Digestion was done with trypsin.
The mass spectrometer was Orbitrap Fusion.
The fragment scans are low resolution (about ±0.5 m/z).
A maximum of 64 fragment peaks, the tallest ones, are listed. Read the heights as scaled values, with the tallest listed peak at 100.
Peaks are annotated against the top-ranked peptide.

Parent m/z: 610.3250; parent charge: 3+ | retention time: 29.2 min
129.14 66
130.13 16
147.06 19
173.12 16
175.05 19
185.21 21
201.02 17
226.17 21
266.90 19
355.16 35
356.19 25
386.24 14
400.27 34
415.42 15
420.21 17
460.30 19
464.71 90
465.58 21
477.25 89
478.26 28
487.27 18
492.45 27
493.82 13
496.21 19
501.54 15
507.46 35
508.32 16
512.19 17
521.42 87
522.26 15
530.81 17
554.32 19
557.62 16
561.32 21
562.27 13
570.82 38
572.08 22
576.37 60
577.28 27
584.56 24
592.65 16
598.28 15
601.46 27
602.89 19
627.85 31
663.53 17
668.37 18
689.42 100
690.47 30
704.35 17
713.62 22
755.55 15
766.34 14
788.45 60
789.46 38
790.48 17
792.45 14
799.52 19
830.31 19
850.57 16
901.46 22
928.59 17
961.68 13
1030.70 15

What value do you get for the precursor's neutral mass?
M = (m/z − 1.00728) × 3 = 1827.953 Da.

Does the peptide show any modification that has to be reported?
No, none to report.

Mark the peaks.
689.42 → y7
464.71 → b8++
477.25 → y5
521.42 → b9++
788.45 → y8
576.37 → y6
789.46 → y8 isotope
570.82 → b10++
400.27 → b7++
690.47 → y7 isotope
478.26 → y5 isotope
577.28 → y6 isotope
584.56 → y11++
901.46 → y9
799.52 → b7
175.05 → y1
420.21 → y4
1030.70 → y10

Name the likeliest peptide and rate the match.
1. MDKSTVHEIVLVGGSTR | 99%

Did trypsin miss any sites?
1, C-terminal to K3.